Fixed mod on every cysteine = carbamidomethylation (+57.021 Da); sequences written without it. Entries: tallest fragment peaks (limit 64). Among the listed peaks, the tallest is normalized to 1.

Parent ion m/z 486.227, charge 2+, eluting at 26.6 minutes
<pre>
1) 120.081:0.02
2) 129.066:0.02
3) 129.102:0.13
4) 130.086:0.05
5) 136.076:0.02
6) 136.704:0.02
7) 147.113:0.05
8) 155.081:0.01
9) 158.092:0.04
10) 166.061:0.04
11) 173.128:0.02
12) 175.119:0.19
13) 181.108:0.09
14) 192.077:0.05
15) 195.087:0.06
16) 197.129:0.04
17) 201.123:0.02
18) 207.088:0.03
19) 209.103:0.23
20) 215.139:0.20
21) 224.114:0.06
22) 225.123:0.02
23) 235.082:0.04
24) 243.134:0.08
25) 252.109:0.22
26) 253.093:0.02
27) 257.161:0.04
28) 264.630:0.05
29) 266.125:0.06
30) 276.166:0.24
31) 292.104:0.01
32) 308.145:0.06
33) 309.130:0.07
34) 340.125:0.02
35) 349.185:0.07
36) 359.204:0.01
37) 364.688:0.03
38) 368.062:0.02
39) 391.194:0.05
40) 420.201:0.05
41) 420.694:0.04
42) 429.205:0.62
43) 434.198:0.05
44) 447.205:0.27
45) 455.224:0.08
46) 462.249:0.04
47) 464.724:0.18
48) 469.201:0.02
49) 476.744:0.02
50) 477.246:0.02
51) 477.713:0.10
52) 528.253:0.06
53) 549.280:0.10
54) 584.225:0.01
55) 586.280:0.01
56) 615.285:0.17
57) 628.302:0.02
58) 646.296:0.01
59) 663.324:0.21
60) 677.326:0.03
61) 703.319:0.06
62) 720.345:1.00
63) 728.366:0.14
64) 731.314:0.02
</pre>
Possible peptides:
- (carb)-AHGNSGMVR	0.85
Modified residues: carbamylation on the N-terminus
Calculated monoisotopic mass: 970.4403 Da
Matched intensity: 50%
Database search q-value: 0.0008
Organism: Homo sapiens
Order taken from the database: G6-V8
Fragment ions:
ion	m/z
y1-NH3	158.092
y1	175.119
int HG	195.087
a2	224.114
b2	252.109
y2-NH3	257.161
b3	309.130
y8-H2O^2+	420.201
y8-NH3^2+	420.694
y8^2+	429.205
y4	462.249
parent-NH3^2+	477.713
y5	549.280
y6-NH3	646.296
y6	663.324
y7-NH3	703.319
y7	720.345

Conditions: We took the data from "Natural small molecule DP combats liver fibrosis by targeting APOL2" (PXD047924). This one is from Homo sapiens. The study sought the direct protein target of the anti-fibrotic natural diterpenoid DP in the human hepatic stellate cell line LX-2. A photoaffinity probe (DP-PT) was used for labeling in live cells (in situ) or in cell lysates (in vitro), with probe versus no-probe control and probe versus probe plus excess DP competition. Sample details: strain: LX-2; material: hepatic stellate cells (live-cell labeling); comparison: 20 µM DP-PT probe versus 20 µM DP-PT probe plus 100 µM DP. Protein cleavage by trypsin. Instrument: Q Exactive, HCD.